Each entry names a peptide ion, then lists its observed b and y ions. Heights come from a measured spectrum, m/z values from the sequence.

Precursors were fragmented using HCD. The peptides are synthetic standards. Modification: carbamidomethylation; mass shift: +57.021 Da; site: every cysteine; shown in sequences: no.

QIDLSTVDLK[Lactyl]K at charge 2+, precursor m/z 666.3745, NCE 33
147.113 22 y1+
242.150 15 b2+
347.229 83 y2+
357.177 17 b3+
460.313 40 y3+
470.261 5 b4+
575.340 43 y4+
674.408 29 y5+
775.456 49 y6+
862.488 100 y7+
872.436 3 b8+
975.572 25 y8+
985.520 7 b9+
1090.599 83 y9+
1203.683 6 y10+

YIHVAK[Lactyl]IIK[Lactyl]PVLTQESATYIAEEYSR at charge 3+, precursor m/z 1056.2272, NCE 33
175.119 14 y1+
262.151 11 y2+
277.155 2 b2+
392.721 4 b6++
414.214 43 b3+
425.214 25 y3+
505.805 2 b8++
513.282 27 b4+
554.257 28 y4+
584.319 28 b5+
605.863 11 b9++
654.390 6 b10++
683.299 31 y5+
703.924 5 b11++
754.337 75 y6+
760.466 3 b12++
784.435 91 b6+
810.990 3 b13++
867.421 63 y7+
897.519 95 b7+
939.540 3 b15++
978.981 2 y17++
1010.603 97 b8+
1030.484 65 y8+
1079.039 2 y18++
1131.532 78 y9+
1202.569 43 y10+
1210.719 100 b9+
1289.601 86 y11+
1307.772 3 b10+
1406.841 14 b11+
1418.643 56 y12+
1519.925 5 b12+
1546.702 22 y13+
1647.750 42 y14+
1760.834 14 y15+
1859.902 1 y16+
1956.955 10 y17+

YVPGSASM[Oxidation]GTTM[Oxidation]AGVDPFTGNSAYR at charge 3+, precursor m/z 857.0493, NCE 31
175.119 24 y1+
263.139 13 b2+
334.162 2 y6++
338.182 10 y2+
409.219 1 y3+
417.213 6 b4+
496.251 7 y4+
506.746 19 y9++
564.259 12 y10++
667.316 44 y6+
751.341 16 y14++
768.363 50 y7+
866.371 7 b9+
915.432 10 y8+
1012.485 100 y9+
1127.512 35 y10+
1154.004 6 y23++
1226.580 9 y11+
1283.601 27 y12+
1343.561 6 b14+
1354.639 7 y13+
1557.656 1 b16+
1902.825 4 b19+

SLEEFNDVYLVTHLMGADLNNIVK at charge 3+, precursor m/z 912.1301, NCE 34
147.113 16 y1+
201.123 100 b2+
246.181 27 y2+
330.166 36 b3+
359.265 7 y3+
459.209 16 b4+
473.308 7 y4+
587.351 11 y5+
606.277 2 b5+
662.856 11 y12++
700.435 21 y6+
713.380 10 y13++
762.914 7 y14++
815.462 12 y7+
819.456 13 y15++
886.499 9 y8+
900.987 19 y16++
943.521 45 y9+
950.522 12 y17++
1008.035 8 y18++
1065.057 8 y19++
1074.561 59 y10+
1131.541 4 b20++
1138.591 16 y20++
1187.645 40 y11+
1203.112 6 y21++
1267.633 5 y22++
1309.631 2 b11+
1324.704 34 y12+
1425.752 44 y13+
1524.820 19 y14+
1637.904 10 y15+
1800.968 6 y16+

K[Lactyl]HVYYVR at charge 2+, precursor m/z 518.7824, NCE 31
175.119 38 y1+
274.187 8 y2+
338.182 99 b2+
350.195 1 y5++
382.192 1 b5++
418.724 70 y6++
437.251 45 y3+
600.314 73 y4+
699.382 100 y5+
763.377 5 b5+
836.441 20 y6+
862.446 4 b6+

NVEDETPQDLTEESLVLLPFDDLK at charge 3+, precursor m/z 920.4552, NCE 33
147.113 4 y1+
214.119 20 b2+
260.197 8 y2+
343.161 9 b3+
375.224 7 y3+
458.188 6 b4+
490.251 9 y4+
587.231 8 b5+
637.319 5 y5+
688.278 19 b6+
734.372 100 y6+
847.456 38 y7+
913.390 2 b8+
960.540 31 y8+
1028.417 5 b9+
1059.609 22 y9+
1141.501 7 b10+
1172.693 5 y10+
1242.548 3 b11+
1259.725 5 y11+
1371.591 2 b12+
1388.767 2 y12+
1517.810 2 y13+
1587.666 2 b14+
1618.857 1 y14+
1846.968 1 y16+

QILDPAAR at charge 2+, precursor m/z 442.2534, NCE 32
175.119 25 y1+
207.627 15 y4++
242.150 7 b2+
246.156 4 y2+
265.140 2 y5++
317.193 11 y3+
321.682 2 y6++
355.234 1 b3+
414.246 100 y4+
470.261 2 b4+
529.273 23 y5+
642.357 38 y6+
755.441 3 y7+